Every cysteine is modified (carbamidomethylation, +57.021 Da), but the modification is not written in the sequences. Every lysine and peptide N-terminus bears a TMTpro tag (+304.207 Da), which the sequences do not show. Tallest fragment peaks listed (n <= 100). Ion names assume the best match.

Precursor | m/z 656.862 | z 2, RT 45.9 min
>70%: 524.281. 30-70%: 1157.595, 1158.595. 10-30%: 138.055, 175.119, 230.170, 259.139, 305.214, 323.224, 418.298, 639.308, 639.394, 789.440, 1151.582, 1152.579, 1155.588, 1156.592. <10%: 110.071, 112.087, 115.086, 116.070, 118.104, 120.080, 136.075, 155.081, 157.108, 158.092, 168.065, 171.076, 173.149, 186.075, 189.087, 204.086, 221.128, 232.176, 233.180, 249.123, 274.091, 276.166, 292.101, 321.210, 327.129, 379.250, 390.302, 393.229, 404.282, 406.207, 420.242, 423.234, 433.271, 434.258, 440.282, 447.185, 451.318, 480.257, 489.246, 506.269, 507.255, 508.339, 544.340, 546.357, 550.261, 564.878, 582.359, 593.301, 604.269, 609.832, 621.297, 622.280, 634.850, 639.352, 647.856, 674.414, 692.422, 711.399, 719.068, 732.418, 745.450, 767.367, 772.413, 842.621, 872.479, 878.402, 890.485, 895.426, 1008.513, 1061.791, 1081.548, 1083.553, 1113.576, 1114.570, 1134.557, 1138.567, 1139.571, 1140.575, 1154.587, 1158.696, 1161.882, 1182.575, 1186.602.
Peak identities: y1 175.119 | y2 276.166 | y3 423.234 | y4 524.281 | y5 639.308 | y6 767.367 | y7 895.426 | b1 418.298 | b2 546.357 | b3 674.414 | b4 789.440 | b5 890.485 | y1-H2O 157.108 | y1-NH3 158.092 | y2-NH3 259.139 | y3-NH3 406.207 | y4-H2O 506.269 | y4-NH3 507.255 | y5-H2O 621.297 | y5-NH3 622.280 | y7-NH3 878.402 | b4-NH3 772.413 | b5-H2O 872.479 | a1 390.302 | precursor-H2O²⁺ 647.856 | Imm-R-NH3 112.087 | Imm-F 120.080 | whole tag 305.214
Peptide call: IQQN[Deamidated]TFTR (prob. 99%)
Modifications: deamidation on N4 | Calculated mass: 1311.7108 Da | Share of listed intensity explained: 43% | Bond coverage: 7 of 7 | Order taken from the database: none

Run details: Biological source: Homo sapiens. Protease for the digest: trypsin. Spectra from Orbitrap Exploris 480, fragmentation method HCD.